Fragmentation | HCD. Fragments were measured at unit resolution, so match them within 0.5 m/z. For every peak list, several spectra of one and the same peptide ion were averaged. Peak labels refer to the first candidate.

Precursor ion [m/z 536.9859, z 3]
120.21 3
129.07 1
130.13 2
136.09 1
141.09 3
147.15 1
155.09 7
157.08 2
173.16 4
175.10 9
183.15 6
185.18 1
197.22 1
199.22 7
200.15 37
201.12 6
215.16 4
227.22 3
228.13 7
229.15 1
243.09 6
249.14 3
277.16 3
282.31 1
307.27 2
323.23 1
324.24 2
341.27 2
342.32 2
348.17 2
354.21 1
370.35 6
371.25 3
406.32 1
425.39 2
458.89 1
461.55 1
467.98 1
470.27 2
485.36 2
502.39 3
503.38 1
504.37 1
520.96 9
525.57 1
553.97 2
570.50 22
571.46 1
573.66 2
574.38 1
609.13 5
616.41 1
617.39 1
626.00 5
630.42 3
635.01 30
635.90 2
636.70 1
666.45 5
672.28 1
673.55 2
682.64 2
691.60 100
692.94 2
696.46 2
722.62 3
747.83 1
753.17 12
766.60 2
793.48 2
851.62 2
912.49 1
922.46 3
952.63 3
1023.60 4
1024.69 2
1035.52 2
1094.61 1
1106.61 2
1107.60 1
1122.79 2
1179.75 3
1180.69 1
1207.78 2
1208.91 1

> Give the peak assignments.
y1 +R 175.10
y6^2 370.35
y9^2 +ATE 520.96
y11^2 +EV 635.01
y12^2 +L 691.60
b2 +NI 228.13
y9-NH3 1023.60
y11-H2O^2 626.00
a2 200.15
y10^2 or b10^2 570.50
y9-NH3 13C 1024.69

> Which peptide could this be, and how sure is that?
#1 NILEVATELRVPVR, probability 0.99

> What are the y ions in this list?
y1, y6, y9, y11 and y12.